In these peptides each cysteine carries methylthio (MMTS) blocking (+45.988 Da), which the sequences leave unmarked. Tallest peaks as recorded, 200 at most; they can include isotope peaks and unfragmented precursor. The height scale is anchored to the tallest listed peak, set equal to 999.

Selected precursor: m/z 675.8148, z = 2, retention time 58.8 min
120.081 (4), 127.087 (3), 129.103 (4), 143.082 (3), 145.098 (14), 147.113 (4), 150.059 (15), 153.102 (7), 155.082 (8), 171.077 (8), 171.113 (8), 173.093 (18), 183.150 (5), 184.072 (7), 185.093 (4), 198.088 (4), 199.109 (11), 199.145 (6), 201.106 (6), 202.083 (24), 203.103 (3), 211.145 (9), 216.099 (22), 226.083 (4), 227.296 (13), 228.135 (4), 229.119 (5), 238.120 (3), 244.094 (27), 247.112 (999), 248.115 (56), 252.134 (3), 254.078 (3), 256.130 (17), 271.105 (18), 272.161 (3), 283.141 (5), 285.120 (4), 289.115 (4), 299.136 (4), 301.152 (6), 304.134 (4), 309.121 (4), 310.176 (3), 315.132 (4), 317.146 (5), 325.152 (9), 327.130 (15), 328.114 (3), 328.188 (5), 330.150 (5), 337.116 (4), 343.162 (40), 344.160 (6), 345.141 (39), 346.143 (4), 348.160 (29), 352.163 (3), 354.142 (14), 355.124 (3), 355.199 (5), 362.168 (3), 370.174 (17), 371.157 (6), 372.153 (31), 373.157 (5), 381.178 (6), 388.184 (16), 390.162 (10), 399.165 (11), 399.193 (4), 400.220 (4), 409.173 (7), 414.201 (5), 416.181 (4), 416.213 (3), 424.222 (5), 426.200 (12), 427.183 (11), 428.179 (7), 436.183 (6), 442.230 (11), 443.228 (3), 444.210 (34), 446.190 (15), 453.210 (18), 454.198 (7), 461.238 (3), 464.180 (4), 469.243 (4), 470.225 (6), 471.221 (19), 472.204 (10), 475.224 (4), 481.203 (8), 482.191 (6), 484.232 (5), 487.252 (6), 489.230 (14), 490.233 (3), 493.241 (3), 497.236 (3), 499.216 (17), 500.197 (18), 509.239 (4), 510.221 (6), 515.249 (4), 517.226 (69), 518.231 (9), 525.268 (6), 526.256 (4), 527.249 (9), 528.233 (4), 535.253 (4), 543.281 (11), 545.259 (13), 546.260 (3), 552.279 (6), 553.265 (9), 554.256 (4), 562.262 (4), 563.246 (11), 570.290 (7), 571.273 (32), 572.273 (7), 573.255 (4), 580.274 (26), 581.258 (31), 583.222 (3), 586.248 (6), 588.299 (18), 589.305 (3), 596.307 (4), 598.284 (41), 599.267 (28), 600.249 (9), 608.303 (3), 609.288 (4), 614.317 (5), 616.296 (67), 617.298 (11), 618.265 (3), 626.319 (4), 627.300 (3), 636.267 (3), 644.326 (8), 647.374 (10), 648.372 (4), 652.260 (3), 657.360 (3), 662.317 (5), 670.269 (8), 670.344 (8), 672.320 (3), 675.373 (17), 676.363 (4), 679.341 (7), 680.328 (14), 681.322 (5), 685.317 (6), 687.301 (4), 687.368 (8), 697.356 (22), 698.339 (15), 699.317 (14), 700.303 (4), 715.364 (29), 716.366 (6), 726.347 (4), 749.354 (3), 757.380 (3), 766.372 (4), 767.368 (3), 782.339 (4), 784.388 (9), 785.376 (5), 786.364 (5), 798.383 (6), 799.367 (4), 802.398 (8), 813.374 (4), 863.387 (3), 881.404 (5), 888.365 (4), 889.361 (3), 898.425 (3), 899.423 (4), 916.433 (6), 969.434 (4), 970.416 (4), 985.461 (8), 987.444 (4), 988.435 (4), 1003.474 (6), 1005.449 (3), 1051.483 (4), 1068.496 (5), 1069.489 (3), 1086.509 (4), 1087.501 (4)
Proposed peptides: {"ATTNEVVSNSTPM": "99%"}
PTMs: none | Elemental formula: C54H91N15O23S | Monoisotopic mass: 1349.6133 Da | Error: +1.3 ppm | Matched intensity: 70% | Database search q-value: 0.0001 | Specificity: one end was not made by the enzyme
Ions assigned: 145.098 [a2] | 150.059 [y1] | 155.082 [b2-H2O] | 171.113 [int(TP-CO)] | 173.093 [b2] | 184.072 [int(SN-H2O)] | 185.093 [int(TT-H2O)] | 198.088 [int(TN-H2O)] | 199.109 [int(TP)] | 199.145 [int(VV)] | 202.083 [int(SN)] | 203.103 [int(TT)] | 216.099 [int(TN)] | 226.083 [int(NE-H2O)] | 229.119 [int(EV)] | 244.094 [int(NE)] | 247.112 [y2] | 248.115 [y2 isotope] | 256.130 [b3-H2O] | 271.105 [int(SNS-H2O)] | 283.141 [int(VSN-H2O)] | 289.115 [int(SNS)] | 299.136 [int(TTN-H2O)] | 301.152 [int(VSN)] | 310.176 [int(EVV-H2O)] | 317.146 [int(TTN)] | 325.152 [int(NEV-H2O)] | 327.130 [int(TNE-H2O)] | 328.188 [int(EVV)] | 330.150 [y3-H2O] | 343.162 [int(NEV)] | 345.141 [int(TNE)] | 346.143 [int(TNE) isotope] | 348.160 [y3] | 370.174 [b4-H2O] | 371.157 [b4-NH3] | 388.184 [b4] | 390.162 [int(SNST)] | 400.220 [int(VVSN)] | 442.230 [int(NEVV)] | 444.210 [int(TNEV)] | 446.190 [int(TTNE)] | 489.230 [a5] | 490.233 [a5 isotope] | 499.216 [b5-H2O] | 500.197 [b5-NH3] | 517.226 [b5] | 518.231 [b5 isotope] | 588.299 [a6] | 589.305 [a6 isotope] | 598.284 [b6-H2O] | 599.267 [b6-NH3] | 616.296 [b6] | 617.298 [b6 isotope] | 636.267 [y6] | 687.368 [a7] | 697.356 [b7-H2O] | 698.339 [b7-NH3] | 715.364 [b7] | 716.366 [b7 isotope] | 784.388 [b8-H2O] | 785.376 [b8-NH3] | 802.398 [b8] | 898.425 [b9-H2O] | 899.423 [b9-H2O isotope] | 916.433 [b9] | 985.461 [b10-H2O] | 1003.474 [b10] | 1086.509 [b11-H2O]

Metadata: Sample origin: Arabidopsis thaliana. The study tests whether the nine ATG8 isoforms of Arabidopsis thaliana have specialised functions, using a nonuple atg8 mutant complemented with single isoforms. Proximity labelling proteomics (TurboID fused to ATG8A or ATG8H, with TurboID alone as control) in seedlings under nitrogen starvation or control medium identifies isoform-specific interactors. Conditions of this sample: strain: Col-0; material: seedlings, 7-day-old; extract: streptavidin pull-down of biotinylated proteins, on-bead trypsin digest. Digestion: trypsin. Acquisition details: instrument Orbitrap Exploris 480, fragmentation HCD.